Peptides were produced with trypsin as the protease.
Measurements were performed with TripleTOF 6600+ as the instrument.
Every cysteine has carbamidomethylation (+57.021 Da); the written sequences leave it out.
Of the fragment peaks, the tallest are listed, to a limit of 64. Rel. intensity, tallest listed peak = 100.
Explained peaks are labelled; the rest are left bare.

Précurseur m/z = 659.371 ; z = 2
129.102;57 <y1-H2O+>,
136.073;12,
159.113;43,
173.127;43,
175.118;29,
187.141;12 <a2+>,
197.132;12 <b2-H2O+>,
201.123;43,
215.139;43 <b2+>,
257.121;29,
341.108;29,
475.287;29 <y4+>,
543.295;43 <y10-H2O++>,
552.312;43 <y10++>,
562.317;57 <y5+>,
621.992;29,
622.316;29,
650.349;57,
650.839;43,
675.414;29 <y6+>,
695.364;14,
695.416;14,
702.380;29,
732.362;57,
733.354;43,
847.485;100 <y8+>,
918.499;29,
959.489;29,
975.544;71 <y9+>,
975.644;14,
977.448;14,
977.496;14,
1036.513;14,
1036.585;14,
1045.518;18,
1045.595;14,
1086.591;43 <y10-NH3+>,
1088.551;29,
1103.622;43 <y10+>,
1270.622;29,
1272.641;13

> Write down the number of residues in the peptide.
12 residues.

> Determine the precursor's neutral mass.
The expression (m/z − 1.00728) × 2 evaluates to 1316.727 Da.

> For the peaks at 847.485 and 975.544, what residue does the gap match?
A residue mass of 128.059, that of glutamine (Q), matches the observed gap of 128.059.

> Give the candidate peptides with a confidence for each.
#1 TLQQTAISTNIK - 99%

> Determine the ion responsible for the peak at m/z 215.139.
The m/z 215.139 peak is b2+, meaning the first 2 residues (TL), charge 1+.

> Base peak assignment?
m/z 847.485 corresponds to y8+, i.e. the last 8 residues (TAISTNIK), charge 1+.

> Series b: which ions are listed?
b2.